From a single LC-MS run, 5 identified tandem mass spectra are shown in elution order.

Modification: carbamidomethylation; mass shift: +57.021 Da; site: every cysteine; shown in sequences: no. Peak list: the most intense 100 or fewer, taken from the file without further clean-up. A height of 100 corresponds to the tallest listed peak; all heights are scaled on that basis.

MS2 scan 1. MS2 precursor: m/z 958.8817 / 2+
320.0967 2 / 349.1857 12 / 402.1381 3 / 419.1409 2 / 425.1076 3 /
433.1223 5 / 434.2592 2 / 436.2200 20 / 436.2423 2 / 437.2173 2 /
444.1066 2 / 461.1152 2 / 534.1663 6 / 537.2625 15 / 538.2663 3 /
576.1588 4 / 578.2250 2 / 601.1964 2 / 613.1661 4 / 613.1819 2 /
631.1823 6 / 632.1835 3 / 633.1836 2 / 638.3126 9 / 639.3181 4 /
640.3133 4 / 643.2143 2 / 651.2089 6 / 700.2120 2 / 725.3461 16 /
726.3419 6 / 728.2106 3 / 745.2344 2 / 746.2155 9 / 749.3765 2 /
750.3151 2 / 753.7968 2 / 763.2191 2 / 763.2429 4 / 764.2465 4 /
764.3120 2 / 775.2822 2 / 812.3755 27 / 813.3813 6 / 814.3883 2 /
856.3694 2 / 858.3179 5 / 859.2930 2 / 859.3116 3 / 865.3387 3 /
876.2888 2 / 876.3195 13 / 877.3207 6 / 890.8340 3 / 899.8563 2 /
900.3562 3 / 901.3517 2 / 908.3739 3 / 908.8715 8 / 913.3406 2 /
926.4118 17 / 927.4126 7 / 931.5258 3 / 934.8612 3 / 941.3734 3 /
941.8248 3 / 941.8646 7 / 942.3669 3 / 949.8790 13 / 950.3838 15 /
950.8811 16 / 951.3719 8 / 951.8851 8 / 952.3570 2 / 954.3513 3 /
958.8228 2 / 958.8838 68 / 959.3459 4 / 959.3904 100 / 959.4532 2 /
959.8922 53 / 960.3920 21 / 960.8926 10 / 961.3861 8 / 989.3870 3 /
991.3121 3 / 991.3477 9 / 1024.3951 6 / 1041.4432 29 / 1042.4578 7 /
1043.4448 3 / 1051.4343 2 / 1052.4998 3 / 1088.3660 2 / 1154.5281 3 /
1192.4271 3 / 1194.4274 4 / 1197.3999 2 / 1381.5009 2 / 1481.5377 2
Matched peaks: [(349.19, "y3"), (419.14, "b4"), (436.22, "y4"), (537.26, "y5"), (538.27, "y5 13C"), (638.31, "y6"), (639.32, "y6 13C"), (725.35, "y7"), (812.38, "y8"), (813.38, "y8 13C"), (814.39, "y8 13C2"), (858.32, "b8-H2O"), (859.29, "b8-NH3"), (876.32, "b8"), (877.32, "b8 13C"), (899.86, "y17-NH3++"), (900.36, "y17-NH3++ 13C"), (908.37, "y17++"), (926.41, "y9"), (927.41, "y9 13C"), (949.88, "precursor-H2O++"), (950.38, "precursor-H2O++ 13C"), (950.88, "precursor-H2O++ 13C2"), (958.88, "precursor++"), (959.39, "precursor++ 13C"), (959.89, "precursor++ 13C2"), (960.39, "precursor++ 13C3"), (991.35, "b9"), (1041.44, "y10"), (1088.37, "b10-NH3"), (1192.43, "b11"), (1481.54, "b14")]
Sequence: TSDDEDNVDNSSTTSSSR, 99%
Molecular formula: C70H113N23O40 | Bonds covered: 10 of 17

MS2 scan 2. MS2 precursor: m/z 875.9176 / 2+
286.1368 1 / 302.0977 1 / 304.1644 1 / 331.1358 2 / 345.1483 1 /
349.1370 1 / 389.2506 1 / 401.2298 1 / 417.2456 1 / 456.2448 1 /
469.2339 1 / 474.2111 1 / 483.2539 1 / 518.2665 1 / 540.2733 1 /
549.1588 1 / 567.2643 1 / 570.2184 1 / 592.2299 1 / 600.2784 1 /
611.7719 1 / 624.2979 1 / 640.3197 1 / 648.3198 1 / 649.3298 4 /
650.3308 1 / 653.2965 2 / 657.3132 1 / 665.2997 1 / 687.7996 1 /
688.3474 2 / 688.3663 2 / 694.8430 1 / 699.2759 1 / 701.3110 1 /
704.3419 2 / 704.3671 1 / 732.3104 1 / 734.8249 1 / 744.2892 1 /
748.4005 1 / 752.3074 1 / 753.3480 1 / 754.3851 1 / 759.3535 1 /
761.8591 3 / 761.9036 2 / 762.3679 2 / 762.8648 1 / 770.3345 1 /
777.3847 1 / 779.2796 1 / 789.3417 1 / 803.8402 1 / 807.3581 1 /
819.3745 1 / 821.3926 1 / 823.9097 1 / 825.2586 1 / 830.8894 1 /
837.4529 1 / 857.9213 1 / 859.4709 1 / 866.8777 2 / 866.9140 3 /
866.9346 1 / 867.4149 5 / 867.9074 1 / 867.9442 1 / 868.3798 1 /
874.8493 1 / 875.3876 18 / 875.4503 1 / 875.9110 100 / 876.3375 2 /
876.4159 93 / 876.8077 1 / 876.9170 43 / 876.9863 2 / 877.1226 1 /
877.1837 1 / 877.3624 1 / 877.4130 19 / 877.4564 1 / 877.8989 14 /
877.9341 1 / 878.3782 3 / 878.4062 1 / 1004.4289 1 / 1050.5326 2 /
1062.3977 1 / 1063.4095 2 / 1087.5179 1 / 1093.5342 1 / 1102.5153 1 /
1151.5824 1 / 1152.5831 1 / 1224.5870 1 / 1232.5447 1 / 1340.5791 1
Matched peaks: [(302.10, "DDA internal"), (389.25, "y3"), (640.32, "y12++"), (649.33, "y5"), (650.33, "y5 13C"), (701.31, "b8"), (704.34, "y14++"), (748.40, "y6"), (753.35, "y15-NH3++"), (761.86, "y15++"), (770.33, "b9-H2O"), (819.37, "y16++"), (866.91, "precursor-H2O++"), (867.41, "precursor-NH3++"), (875.91, "precursor++"), (876.42, "precursor++ 13C"), (876.92, "precursor++ 13C2"), (1050.53, "y9"), (1102.52, "b12"), (1151.58, "y10"), (1152.58, "y10 13C")]
Sequence: LDDAGGATSSQVEMNKK, 99%
Molecular formula: C70H119N21O29S | Bonds covered: 9 of 16

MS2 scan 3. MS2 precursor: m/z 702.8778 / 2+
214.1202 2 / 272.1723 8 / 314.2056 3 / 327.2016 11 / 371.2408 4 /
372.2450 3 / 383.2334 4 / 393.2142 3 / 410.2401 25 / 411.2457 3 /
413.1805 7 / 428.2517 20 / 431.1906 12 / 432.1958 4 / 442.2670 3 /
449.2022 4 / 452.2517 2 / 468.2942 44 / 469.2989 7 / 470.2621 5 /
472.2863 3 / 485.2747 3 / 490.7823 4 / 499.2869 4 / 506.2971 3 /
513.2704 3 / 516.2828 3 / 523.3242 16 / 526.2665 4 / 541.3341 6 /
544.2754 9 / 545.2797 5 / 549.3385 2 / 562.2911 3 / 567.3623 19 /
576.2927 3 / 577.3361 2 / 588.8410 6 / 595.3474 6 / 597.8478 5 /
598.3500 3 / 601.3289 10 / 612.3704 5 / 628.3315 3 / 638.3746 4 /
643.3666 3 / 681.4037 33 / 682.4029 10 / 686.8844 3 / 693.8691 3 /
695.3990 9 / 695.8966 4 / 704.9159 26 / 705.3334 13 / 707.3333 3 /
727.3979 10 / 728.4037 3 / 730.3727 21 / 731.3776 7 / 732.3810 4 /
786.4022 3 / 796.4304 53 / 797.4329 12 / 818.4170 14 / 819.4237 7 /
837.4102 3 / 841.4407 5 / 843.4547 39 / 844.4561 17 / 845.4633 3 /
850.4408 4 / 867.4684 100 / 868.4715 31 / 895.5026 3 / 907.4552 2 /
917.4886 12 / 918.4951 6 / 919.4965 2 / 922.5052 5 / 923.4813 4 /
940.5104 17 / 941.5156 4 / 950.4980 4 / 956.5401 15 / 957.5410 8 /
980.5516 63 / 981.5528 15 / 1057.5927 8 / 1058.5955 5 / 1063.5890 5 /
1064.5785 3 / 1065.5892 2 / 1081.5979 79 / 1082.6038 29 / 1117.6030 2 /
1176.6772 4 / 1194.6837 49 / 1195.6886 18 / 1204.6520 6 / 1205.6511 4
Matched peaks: [(470.26, "b5-H2O"), (576.29, "y4"), (693.87, "precursor-H2O++"), (705.33, "y5"), (818.42, "y6"), (819.42, "y6 13C"), (917.49, "y7"), (918.50, "y7 13C"), (919.50, "y7 13C2"), (940.51, "b9-NH3"), (941.52, "b9-NH3 13C"), (1117.60, "y9"), (1204.65, "y10"), (1205.65, "y10 13C")]
Sequence: SISSLVIEQICR, 90%
Molecular formula: C59H105N17O20S | Bonds covered: 6 of 11

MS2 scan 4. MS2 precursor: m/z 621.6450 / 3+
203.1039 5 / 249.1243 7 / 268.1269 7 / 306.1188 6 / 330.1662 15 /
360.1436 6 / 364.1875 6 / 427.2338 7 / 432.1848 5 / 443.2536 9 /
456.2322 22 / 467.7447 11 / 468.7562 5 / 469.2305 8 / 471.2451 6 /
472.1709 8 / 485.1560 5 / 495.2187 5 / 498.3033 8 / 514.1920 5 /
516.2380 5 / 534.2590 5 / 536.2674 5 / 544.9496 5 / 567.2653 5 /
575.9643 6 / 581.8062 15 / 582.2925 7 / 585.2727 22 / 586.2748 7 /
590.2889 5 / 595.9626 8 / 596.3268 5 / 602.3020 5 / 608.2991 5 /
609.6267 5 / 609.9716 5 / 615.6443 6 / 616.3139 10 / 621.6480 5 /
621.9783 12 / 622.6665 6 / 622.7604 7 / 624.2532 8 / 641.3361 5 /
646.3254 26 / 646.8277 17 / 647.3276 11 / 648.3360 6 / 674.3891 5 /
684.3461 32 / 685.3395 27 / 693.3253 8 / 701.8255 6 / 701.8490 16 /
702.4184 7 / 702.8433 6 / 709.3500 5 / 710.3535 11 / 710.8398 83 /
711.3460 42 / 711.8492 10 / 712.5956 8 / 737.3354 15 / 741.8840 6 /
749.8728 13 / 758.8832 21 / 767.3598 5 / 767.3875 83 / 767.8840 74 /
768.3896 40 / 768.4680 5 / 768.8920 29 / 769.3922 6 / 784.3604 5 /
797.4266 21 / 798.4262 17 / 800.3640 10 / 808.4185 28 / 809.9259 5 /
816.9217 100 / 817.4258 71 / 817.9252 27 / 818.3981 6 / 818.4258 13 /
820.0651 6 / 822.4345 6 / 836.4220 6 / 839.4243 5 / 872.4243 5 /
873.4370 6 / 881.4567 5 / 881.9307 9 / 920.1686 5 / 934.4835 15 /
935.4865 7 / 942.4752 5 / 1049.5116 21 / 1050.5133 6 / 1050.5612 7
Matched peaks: [(203.10, "a2"), (330.17, "b3"), (443.25, "b4"), (456.23, "y4"), (467.74, "y8++"), (471.25, "EVLE internal"), (495.22, "ELDH internal"), (544.95, "y14+++"), (567.27, "y5-H2O"), (581.81, "y10++"), (585.27, "y5"), (586.27, "y5 13C"), (590.29, "b10++"), (615.64, "precursor-H2O+++"), (621.65, "precursor+++"), (646.33, "y11++"), (646.83, "y11++ 13C"), (647.33, "y11++ 13C2"), (684.35, "y6"), (701.85, "y12-H2O++"), (710.84, "y12++"), (711.35, "y12++ 13C"), (711.85, "y12++ 13C2"), (758.88, "y13-NH3++"), (767.39, "y13++"), (767.88, "y13++ 13C"), (768.39, "y13++ 13C2"), (768.89, "y13++ 13C3"), (797.43, "y7"), (798.43, "y7 13C"), (808.42, "y14-NH3++"), (816.92, "y14++"), (817.43, "y14++ 13C"), (817.93, "y14++ 13C2"), (818.43, "y14++ 13C3"), (872.42, "y15-H2O++"), (881.46, "y15++"), (934.48, "y8"), (935.49, "y8 13C"), (1049.51, "y9"), (1050.51, "y9 13C")]
Sequence: TEVLEELDHLVESHGR, 99%
Molecular formula: C79H127N23O29 | Bonds covered: 12 of 15

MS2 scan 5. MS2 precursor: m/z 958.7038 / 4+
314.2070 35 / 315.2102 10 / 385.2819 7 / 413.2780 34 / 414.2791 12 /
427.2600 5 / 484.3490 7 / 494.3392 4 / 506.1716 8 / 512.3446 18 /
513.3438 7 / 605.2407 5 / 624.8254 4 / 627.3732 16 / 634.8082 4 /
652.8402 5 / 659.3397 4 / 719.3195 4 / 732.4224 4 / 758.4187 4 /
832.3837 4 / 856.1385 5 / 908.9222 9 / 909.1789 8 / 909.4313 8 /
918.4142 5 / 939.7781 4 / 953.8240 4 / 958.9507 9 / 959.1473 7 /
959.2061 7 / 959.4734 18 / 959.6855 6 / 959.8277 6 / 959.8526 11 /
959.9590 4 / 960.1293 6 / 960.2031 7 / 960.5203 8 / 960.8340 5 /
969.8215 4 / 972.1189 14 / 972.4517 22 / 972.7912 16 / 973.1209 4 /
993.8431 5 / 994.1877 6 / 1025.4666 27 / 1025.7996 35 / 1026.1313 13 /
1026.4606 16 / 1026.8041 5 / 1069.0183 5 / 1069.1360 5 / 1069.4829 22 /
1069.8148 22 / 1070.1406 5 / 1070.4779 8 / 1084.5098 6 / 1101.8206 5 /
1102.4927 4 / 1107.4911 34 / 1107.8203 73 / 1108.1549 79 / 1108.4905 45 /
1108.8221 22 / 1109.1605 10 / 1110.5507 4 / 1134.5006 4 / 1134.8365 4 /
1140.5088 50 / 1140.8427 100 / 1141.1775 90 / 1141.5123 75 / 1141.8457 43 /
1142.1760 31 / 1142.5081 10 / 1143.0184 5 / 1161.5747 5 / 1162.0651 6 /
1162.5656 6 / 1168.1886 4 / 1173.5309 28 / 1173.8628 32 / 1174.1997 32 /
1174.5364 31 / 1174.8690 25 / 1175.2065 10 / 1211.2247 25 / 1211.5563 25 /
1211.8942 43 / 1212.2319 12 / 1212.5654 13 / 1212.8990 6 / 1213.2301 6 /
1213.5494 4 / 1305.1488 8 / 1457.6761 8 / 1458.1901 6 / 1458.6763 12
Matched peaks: [(314.21, "b3"), (315.21, "b3 13C"), (385.28, "a4"), (413.28, "b4"), (414.28, "b4 13C"), (484.35, "a5"), (494.34, "b5-H2O"), (506.17, "VDMC internal"), (512.34, "b5"), (513.34, "b5 13C"), (627.37, "b6"), (732.42, "y7"), (758.42, "b7"), (939.78, "y26+++"), (972.12, "y27+++"), (972.45, "y27+++ 13C"), (972.79, "y27+++ 13C2"), (973.12, "y27+++ 13C3"), (1025.47, "y28+++"), (1025.80, "y28+++ 13C"), (1026.13, "y28+++ 13C2"), (1026.46, "y28+++ 13C3"), (1069.14, "y29+++"), (1107.49, "y30+++"), (1107.82, "y30+++ 13C"), (1108.15, "y30+++ 13C2"), (1108.49, "y30+++ 13C3"), (1140.51, "y31+++"), (1140.84, "y31+++ 13C"), (1141.18, "y31+++ 13C2"), (1141.51, "y31+++ 13C3"), (1173.53, "y32+++"), (1173.86, "y32+++ 13C"), (1174.20, "y32+++ 13C2"), (1174.54, "y32+++ 13C3"), (1211.22, "y33+++"), (1211.56, "y33+++ 13C"), (1211.89, "y33+++ 13C2"), (1212.23, "y33+++ 13C3"), (1457.68, "y27++"), (1458.19, "y27++ 13C")]
Sequence: TVLVVDMCPQADLSHAFLGDDEDGHDYVSQIGSLK, 90%
Molecular formula: C165H255N43O58S2 | Bonds covered: 9 of 34

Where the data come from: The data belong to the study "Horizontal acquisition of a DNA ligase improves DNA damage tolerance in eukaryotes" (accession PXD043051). The sample was obtained from Adineta vaga. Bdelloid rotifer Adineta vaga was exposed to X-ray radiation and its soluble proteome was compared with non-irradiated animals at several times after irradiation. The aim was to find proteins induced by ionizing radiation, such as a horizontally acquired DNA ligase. The digest was prepared with trypsin. Measurements were performed with timsTOF Pro as the instrument.